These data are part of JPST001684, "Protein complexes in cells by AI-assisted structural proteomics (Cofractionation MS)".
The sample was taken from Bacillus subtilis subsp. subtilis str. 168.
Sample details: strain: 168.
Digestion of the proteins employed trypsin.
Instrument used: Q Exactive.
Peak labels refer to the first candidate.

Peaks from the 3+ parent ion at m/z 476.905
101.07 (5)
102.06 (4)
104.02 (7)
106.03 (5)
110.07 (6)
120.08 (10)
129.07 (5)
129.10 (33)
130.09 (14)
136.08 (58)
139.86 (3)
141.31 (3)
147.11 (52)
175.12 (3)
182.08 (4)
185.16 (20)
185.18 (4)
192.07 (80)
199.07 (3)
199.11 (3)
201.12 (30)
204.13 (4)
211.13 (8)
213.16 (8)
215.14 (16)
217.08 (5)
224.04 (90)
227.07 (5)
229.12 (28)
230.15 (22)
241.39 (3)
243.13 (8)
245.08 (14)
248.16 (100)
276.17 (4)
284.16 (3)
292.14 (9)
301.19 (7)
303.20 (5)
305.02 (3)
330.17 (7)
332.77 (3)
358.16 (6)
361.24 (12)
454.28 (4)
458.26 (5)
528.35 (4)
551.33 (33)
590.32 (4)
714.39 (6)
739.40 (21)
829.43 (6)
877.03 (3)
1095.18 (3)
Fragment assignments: imm Y = 136.08 | y1 = 147.11 | y5 = 551.33 | y1-H2O = 129.10 | a2 = 215.14 | y1-NH3 = 130.09 | internal PGH = 292.14 | b2 = 243.13 | a3 = 330.17 | b3 = 358.16 | y6 = 714.39 | y7 = 829.43 | imm H = 110.07 | imm E = 102.06 | y5++ = 276.17 | y4 = 454.28
Candidates:
  IEDELDYPGHIK | high
Modified residues: none; Molecular formula: C64H97N15O22; Monoisotopic mass: 1427.6933 Da; Share of listed intensity explained: 33%; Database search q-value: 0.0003; Taxon: Bacillus subtilis; Neutral mass: 1427.693 Da